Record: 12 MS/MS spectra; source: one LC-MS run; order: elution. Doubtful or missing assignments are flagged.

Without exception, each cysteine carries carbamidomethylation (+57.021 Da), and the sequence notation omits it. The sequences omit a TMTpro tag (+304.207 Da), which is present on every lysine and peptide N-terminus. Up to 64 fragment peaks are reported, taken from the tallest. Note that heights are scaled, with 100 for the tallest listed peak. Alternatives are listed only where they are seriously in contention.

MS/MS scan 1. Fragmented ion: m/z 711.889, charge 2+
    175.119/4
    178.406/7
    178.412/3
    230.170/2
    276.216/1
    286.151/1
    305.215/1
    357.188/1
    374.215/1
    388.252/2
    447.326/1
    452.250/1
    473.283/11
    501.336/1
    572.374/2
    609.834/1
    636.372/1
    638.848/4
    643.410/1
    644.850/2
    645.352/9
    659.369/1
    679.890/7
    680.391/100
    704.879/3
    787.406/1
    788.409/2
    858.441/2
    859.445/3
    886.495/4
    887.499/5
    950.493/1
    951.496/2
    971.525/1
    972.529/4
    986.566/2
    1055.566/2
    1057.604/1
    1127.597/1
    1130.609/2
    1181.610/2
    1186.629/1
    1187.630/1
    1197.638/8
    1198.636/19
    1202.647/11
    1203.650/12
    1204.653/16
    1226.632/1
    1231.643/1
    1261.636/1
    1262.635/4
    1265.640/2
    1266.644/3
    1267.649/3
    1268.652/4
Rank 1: M(ox)LAAQDVAQR
Confidence: 90%
Intensity explained: 15% | Protein's organism: Homo sapiens
Fragment matches: y1 (175.12), y2-NH3 (286.15), cleaved tag (305.22), y3-NH3 (357.19), y3 (374.22), b1 (452.25), y4 (473.28), b2-CH4SO (501.34), b3-CH4SO (572.37), b3 (636.37), b4-CH4SO (643.41), parent-CH4SO 2+ (679.89), y7 (787.41), y8 (858.44), b6-CH4SO (886.50), b6 (950.49), y9 (971.53)

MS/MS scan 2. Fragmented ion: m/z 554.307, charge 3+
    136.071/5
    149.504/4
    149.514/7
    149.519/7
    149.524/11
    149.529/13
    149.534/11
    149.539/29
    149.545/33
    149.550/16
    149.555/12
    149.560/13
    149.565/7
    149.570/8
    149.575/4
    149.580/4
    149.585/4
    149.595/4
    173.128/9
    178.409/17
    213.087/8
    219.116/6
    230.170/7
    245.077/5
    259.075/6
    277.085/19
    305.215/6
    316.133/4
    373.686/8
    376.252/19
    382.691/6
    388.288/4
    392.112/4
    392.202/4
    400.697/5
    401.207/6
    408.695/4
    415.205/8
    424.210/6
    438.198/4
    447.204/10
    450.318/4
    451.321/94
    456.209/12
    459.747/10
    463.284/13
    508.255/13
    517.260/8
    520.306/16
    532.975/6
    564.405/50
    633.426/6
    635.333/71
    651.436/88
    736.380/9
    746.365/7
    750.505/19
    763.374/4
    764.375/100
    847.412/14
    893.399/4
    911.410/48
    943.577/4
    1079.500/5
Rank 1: ASGDEM(ox)VSLK
Confidence: 99%
Intensity explained: 63% | Protein's organism: Homo sapiens
Fragment matches: DE internal (245.08), EM(ox)-H2O internal (259.08), EM(ox) internal (277.09), cleaved tag (305.22), b1 (376.25), DEM(ox) internal (392.11), y1 (451.32), b2 (463.28), b3 (520.31), parent-CH4SO 3+ (532.98), y2 (564.41), y3-H2O (633.43), b4 (635.33), y3 (651.44), a5 (736.38), b5-H2O (746.37), y4 (750.51), b5 (764.38), b6-CH4SO (847.41), b6-H2O (893.40), b6 (911.41), b8-H2O (1079.50)

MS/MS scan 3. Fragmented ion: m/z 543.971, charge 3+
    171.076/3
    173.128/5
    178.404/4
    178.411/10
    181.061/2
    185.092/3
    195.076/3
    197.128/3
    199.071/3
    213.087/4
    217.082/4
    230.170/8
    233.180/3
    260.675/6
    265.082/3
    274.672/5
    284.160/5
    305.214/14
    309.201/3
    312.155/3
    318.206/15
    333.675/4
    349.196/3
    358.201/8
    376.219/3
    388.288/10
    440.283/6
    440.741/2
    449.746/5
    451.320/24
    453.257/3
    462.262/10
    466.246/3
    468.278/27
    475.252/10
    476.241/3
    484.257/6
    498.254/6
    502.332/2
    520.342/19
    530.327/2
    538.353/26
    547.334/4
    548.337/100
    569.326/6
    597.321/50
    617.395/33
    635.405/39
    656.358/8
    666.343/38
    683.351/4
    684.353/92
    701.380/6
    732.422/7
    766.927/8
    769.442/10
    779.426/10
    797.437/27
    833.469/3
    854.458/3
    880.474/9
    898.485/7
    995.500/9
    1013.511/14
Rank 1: YESLTD(-h2o)PSK
Confidence: 85%
Intensity explained: 66%
Fragment matches: TD(-h2o)-CO internal (171.08), TD(-h2o)-H2O internal (181.06), PS internal (185.09), D(-h2o)P internal (195.08), TD(-h2o) internal (199.07), ES internal (217.08), y2-H2O 2+ (260.68), cleaved tag (305.21), y3-H2O 2+ (309.20), LTD(-h2o) internal (312.16), y3 2+ (318.21), y4-NH3 2+ (358.20), a1 (440.28), y1 (451.32), b1 (468.28), y2-H2O (520.34), y2 (538.35), a2 (569.33), b2 (597.32), y3-H2O (617.40), y3 (635.41), a3 (656.36), b3-H2O (666.34), b3 (684.35), y4 (732.42), a4 (769.44), b4-H2O (779.43), b4 (797.44), y5 (833.47), b5-H2O (880.47), b5 (898.49), b6 (995.50)

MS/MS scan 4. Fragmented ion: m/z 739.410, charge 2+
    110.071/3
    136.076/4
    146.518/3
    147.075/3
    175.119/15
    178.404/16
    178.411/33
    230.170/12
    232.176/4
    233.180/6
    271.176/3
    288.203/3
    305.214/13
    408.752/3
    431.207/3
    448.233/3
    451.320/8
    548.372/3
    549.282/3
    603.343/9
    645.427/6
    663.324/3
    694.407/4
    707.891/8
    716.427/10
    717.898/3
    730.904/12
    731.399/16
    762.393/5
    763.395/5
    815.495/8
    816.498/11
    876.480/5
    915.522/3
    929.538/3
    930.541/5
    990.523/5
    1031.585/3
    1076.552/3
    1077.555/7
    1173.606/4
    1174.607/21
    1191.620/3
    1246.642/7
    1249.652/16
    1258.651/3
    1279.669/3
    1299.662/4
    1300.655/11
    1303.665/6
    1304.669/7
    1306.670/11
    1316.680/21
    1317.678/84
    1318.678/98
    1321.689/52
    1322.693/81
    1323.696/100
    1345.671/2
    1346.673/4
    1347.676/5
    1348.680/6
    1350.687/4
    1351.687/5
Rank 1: PSNLVNTCIR
Confidence: 90%
Intensity explained: 10% | Protein's organism: Homo sapiens
Fragment matches: y1 (175.12), y2-NH3 (271.18), y2 (288.20), cleaved tag (305.21), y3-NH3 (431.21), y3 (448.23), y4 (549.28), b3 (603.34), y5 (663.32), b4 (716.43), y6 (762.39), b5 (815.50), b6 (929.54), y9 (1076.55)

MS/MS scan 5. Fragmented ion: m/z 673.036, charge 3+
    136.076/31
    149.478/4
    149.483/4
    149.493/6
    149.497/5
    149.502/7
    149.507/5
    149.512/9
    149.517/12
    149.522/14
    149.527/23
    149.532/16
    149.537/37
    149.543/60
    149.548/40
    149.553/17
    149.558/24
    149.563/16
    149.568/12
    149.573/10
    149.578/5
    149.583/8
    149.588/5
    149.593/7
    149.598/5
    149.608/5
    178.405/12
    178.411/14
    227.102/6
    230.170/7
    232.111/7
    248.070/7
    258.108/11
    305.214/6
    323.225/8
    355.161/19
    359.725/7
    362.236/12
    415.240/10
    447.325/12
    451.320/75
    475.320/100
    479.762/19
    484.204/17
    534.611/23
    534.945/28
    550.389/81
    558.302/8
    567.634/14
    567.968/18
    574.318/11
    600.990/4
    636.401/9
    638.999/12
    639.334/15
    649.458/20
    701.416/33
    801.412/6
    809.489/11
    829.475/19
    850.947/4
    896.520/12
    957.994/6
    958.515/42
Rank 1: GIPEQEYSCVVK
Confidence: 99%
Intensity explained: 46% | Protein's organism: Homo sapiens
Fragment matches: Imm-Y (136.08), PE internal (227.10), SC internal (248.07), EQ internal (258.11), cleaved tag (305.21), PEQ internal (355.16), b1 (362.24), a2 (447.33), y1 (451.32), b2 (475.32), PEQE internal (484.20), y2 (550.39), y3 (649.46), b4 (701.42), y4 (809.49), b5 (829.48), y5 (896.52), b6 (958.52)

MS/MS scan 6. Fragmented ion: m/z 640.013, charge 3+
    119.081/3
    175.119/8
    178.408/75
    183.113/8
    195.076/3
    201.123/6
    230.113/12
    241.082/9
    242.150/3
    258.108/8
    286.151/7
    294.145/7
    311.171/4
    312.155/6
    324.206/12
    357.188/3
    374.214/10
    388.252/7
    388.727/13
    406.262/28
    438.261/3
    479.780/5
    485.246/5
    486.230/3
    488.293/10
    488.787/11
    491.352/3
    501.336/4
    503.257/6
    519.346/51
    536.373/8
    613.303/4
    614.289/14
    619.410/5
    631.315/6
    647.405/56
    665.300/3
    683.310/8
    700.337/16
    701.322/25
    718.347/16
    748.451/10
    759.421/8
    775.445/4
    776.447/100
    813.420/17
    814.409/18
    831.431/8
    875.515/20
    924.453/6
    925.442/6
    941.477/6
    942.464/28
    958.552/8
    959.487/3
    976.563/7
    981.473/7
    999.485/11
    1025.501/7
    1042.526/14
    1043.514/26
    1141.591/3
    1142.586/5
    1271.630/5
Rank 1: unidentified

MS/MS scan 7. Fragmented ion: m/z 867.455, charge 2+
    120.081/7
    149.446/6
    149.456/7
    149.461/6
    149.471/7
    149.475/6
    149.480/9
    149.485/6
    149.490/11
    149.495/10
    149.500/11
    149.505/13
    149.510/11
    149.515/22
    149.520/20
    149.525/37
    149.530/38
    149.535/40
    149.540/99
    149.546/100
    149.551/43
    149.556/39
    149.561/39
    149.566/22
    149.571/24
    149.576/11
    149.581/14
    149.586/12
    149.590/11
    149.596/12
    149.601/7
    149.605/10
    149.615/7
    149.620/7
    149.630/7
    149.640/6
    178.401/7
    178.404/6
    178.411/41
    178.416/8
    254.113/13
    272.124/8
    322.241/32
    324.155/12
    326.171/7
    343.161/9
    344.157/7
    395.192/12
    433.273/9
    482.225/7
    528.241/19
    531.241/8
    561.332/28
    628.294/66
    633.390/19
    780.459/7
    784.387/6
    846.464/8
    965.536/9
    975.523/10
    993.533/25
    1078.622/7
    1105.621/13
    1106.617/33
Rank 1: QGAPTSFLPPEASQ
Confidence: 70%
Fragment matches: Imm-F (120.08), b1 (433.27), y5 (531.24), b3 (561.33), y6 (628.29), b6 (846.46), a7 (965.54), b7-H2O (975.52), b7 (993.53), a8 (1078.62), b8 (1106.62)

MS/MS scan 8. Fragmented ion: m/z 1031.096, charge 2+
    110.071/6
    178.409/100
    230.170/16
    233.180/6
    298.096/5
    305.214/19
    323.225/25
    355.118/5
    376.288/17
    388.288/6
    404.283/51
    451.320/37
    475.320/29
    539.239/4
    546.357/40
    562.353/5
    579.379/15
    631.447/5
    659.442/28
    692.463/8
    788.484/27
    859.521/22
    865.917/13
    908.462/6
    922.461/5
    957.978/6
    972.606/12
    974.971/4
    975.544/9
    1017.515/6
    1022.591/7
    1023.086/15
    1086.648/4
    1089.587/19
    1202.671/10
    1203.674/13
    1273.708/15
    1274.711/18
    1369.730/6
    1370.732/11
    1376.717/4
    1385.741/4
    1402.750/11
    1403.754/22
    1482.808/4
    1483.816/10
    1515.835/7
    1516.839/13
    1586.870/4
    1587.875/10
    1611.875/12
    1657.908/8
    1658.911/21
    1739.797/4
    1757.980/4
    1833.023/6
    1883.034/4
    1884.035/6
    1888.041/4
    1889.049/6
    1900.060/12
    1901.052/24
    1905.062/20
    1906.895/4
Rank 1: VAAIEALND(-h2o)GELQK
Confidence: 55%
Lower-ranked matches: VAAIEALNDGE(-h2o)LQK (prob. 35%)
Localization is not certain.
Fragment matches, assuming the first: cleaved tag (305.21), a1 (376.29), b1 (404.28), y1 (451.32), b2 (475.32), b3 (546.36), y2-NH3 (562.35), y2 (579.38), a4 (631.45), b4 (659.44), y3 (692.46), b5 (788.48), b6 (859.52), b7 (972.61), y6 (975.54), parent-NH3 2+ (1022.59), parent-NH3 2+ isotope (1023.09), b8 (1086.65), y7 (1089.59), y8 (1202.67), y8 isotope (1203.67), y9 (1273.71), y9 isotope (1274.71), b11 (1369.73), y10 (1402.75), b12 (1482.81), y11 (1515.84), y11 isotope (1516.84), y12 (1586.87), y13 (1657.91)

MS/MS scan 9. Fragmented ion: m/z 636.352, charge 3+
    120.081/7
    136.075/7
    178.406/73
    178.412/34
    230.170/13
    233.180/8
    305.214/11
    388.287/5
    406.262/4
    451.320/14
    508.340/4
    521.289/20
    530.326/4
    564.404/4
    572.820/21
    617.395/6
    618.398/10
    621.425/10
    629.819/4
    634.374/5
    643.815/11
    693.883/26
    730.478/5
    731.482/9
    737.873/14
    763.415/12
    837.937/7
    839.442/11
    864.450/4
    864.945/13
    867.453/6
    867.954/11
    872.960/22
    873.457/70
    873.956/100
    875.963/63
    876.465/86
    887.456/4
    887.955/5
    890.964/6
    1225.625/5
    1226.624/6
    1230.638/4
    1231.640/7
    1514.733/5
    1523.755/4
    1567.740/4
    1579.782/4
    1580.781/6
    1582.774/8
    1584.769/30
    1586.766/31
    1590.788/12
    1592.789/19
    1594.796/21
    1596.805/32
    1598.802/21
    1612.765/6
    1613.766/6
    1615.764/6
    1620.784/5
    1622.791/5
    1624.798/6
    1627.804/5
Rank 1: TDLEMQIEGLK, carrying a sodium ion in place of a proton (+21.982 Da) at an undetermined site
Confidence: 40%
Fragment matches: cleaved tag (305.21), b1 (406.26), y1 (451.32), b2 (521.29), y2 (564.40), y7 2+ (572.82), y3 (621.43), b3 (634.37), y9 2+ (693.88), b4 (763.42)

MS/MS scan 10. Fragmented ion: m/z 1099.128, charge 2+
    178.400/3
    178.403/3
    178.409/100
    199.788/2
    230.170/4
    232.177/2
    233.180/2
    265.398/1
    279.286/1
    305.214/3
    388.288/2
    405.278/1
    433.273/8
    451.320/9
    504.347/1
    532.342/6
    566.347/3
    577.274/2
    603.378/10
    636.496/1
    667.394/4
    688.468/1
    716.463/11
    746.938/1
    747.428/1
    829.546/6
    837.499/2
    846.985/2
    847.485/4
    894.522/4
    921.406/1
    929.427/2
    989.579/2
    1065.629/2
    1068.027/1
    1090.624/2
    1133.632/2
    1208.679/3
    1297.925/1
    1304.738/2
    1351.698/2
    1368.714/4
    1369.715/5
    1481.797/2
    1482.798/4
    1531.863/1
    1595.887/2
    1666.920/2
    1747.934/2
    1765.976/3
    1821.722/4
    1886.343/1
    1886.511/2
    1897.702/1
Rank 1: QVAIICGSGLGGLTDK
Confidence: 99%
Intensity explained: 38% | Protein's organism: Homo sapiens
Fragment matches: cleaved tag (305.21), a1 (405.28), b1 (433.27), y1 (451.32), a2 (504.35), b2 (532.34), y2 (566.35), b3 (603.38), y3 (667.39), a4 (688.47), b4 (716.46), b5 (829.55), y5 (837.50), y6 (894.52), b6 (989.58), parent-NH3 2+ (1090.62), b8 (1133.63), y10 (1208.68), y11-NH3 (1351.70), y11 (1368.71), y11 isotope (1369.72), y12 (1481.80), y12 isotope (1482.80)

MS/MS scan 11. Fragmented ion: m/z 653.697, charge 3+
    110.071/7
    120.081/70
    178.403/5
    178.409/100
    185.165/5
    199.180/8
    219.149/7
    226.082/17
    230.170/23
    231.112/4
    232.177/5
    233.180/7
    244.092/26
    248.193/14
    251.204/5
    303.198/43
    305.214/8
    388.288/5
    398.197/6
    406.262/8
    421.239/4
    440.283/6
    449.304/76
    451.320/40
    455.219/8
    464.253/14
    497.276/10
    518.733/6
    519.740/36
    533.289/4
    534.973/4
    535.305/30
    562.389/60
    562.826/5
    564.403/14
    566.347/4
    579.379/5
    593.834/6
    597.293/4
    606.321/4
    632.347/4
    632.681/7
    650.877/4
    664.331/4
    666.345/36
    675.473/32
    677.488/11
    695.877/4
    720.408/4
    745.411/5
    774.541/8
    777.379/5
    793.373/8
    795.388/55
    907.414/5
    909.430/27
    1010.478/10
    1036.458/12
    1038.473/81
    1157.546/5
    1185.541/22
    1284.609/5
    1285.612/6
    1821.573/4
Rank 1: TEM(ox)E(-h2o)NEFVLIK
Confidence: 80%
Lower-ranked matches: TE(-h2o)M(ox)ENEFVLIK (prob. 5%)
Localization is not certain.
Protein's organism: Homo sapiens
Fragment matches, assuming the first: Imm-F (120.08), cleaved tag (305.21), b1 (406.26), y1 (451.32), b2 (535.31), y2 (564.40), b3-H2O (664.33), y3 (677.49), b4 (793.37), b5 (907.41), b6 (1036.46)

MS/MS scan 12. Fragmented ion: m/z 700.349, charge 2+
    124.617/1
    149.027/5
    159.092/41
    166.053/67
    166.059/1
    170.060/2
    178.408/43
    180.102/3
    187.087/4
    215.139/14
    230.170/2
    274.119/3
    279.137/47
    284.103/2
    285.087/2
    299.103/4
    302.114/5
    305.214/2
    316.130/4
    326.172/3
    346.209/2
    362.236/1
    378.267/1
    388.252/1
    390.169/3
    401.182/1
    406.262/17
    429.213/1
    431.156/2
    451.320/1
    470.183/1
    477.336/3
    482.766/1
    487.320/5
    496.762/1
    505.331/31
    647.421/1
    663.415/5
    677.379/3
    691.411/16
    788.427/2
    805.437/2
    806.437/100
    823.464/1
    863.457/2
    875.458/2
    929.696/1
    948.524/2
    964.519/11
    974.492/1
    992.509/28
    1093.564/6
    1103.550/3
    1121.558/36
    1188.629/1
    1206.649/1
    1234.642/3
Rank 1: TVWDWELM(ox)
Confidence: 99%
Intensity explained: 82% | Protein's organism: Homo sapiens
Fragment matches: Imm-W (159.09), y1 (166.05), y2-CH4SO (215.14), WD-CO internal (274.12), y2 (279.14), WD internal (302.11), cleaved tag (305.21), WE internal (316.13), a1 (378.27), y3-H2O (390.17), VWD internal (401.18), b1 (406.26), WEL internal (429.21), DWE internal (431.16), a2 (477.34), b2-H2O (487.32), b2 (505.33), a3 (663.42), b3 (691.41), b4-H2O (788.43), b4 (806.44), a5 (964.52), b5 (992.51), a6 (1093.56), b6-H2O (1103.55), b6 (1121.56), a7 (1206.65), b7 (1234.64)

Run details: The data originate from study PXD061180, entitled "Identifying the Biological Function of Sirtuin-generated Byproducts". The sample comes from Homo sapiens. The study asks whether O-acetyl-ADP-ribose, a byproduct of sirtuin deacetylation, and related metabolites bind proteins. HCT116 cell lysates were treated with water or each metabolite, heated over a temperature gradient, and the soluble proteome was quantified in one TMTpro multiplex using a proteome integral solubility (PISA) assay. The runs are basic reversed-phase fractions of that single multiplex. Experimental condition: strain: HCT116; material: cell lysate; extract: soluble fraction after 48-58 °C heat gradient; multiplexed treatments: water control, O-acetyl-ADP-ribose, ADP-ribose, nicotinamide, NAD, AMP (1 mM each). Proteins were proteolysed with trypsin. These are HCD spectra acquired on Orbitrap Fusion Lumos.